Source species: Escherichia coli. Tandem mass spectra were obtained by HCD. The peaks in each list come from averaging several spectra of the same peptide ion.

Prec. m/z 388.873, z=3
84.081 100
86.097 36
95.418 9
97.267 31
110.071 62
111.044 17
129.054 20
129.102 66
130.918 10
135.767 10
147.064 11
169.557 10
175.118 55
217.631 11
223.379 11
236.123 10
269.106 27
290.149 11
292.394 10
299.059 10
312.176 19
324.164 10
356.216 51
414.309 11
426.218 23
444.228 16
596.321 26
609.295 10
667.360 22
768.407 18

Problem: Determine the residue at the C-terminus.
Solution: R, arginine.

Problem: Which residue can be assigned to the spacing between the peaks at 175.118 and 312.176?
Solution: gap=137.058; residue=histidine (H); residue mass=137.059

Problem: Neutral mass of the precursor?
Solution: Computed: 1163.597 Da. Method: (m/z − 1.00728) × 3.

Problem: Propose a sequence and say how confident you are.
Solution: KMHTAGINHR, near certain

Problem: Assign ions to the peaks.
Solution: 84.081 K-NH3 immonium | 86.097 L/I immonium | 110.071 H immonium | 175.118 y1 | 269.106 internal MH | 290.149 y5-NH3++ | 312.176 y2 | 426.218 y3 | 444.228 y8-H2O++ | 596.321 y5 | 667.360 y6 | 768.407 y7